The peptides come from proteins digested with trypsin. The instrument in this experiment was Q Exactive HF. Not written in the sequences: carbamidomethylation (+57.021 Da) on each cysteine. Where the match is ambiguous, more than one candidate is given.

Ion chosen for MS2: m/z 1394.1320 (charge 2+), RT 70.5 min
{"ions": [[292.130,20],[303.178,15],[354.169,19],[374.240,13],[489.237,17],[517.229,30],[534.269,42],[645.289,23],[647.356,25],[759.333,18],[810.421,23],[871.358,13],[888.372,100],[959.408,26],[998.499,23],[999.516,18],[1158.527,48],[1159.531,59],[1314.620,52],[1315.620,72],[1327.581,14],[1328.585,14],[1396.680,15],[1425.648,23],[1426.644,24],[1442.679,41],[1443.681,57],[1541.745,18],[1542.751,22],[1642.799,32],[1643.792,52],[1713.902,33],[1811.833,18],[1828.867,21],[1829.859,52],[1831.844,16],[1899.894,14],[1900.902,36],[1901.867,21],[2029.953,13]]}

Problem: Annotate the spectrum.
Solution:
* 374.24 = y3 +NIK
* 534.27 = y4 +C
* 647.36 = y5 +L
* 810.42 = y6 +Y
* 998.50 = y8 +ST
* 1158.53 = y9 +C
* 1314.62 = y11 +GV
* 1442.68 = y12 +Q
* 1541.75 = y13 +V
* 1642.80 = y14 +T
* 1828.87 = y16 +GE
* 1899.89 = y17 +A
* 354.17 = b3 +[Gln->pyro-Glu]-QLE
* 517.23 = b4 +Y
* 645.29 = b5 +Q
* 759.33 = b6 +N
* 888.37 = b7 +E
* 959.41 = b8 +A
* 1425.65 = y12-NH3
* 1811.83 = y16-NH3
* 871.36 = b7-NH3
* 1327.58 = b12-H2O
* 489.24 = a4
* 292.13 = int(YQ)
* 1159.53 = y9 M+1
* 1315.62 = y11 M+1
* 1328.59 = b12-H2O M+1
* 1426.64 = y12-NH3 M+1
* 1443.68 = y12 M+1
* 1542.75 = y13 M+1
* 1643.79 = y14 M+1

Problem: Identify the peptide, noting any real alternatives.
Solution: [Gln->pyro-Glu]-QLEYQNEAGETVQGVCSTYLCNIK
Chance of being right: 0.99
Close rivals: none

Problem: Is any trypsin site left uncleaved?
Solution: Count: 0.

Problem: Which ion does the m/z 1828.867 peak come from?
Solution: The m/z 1828.867 peak is y16, meaning the last 16 residues (GETVQGVCSTYLCNIK), charge 1+.

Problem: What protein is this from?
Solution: Ferredoxin--NADP reductase (petH, Q55318), residues 216 to 239.

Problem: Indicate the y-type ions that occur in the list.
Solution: y3, y4, y5, y6, y8, y9, y11, y12, y13, y14, y16 and y17.